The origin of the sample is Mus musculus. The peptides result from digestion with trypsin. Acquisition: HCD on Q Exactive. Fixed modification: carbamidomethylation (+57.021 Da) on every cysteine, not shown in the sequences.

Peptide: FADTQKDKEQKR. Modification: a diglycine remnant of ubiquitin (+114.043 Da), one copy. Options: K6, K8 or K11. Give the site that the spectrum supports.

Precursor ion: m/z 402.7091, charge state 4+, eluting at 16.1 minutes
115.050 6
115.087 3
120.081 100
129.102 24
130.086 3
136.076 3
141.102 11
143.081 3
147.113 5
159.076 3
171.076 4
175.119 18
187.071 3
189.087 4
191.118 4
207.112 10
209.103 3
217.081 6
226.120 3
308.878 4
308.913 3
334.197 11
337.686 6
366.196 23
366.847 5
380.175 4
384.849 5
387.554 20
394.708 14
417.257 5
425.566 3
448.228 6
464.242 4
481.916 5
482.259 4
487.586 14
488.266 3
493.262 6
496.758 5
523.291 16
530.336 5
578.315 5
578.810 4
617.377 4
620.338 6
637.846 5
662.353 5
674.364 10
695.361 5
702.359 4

Modification at K11 explains y4++ at 337.686, y2 at 417.257 and y4 at 674.364; modification at K8 does not. y4++ at 337.686, y2 at 417.257 and y4 at 674.364 can be matched with the modification on K11, but not with it on K6. The modification lies on K11, hence FADTQKDKEQK[GG]R.

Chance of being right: 0.98
Annotation: [(175.119, "y1"), (417.257, "y2"), (674.364, "y4"), (337.686, "y4++"), (523.291, "y7++"), (637.846, "y9++"), (425.566, "y9+++"), (695.361, "y10++"), (487.586, "y11+++"), (578.315, "y8-H2O++"), (578.810, "y8-NH3++"), (191.118, "a2"), (159.076, "int. AD-CO"), (187.071, "int. AD"), (189.087, "int. DT-CO"), (217.081, "int. DT"), (120.081, "immonium F")]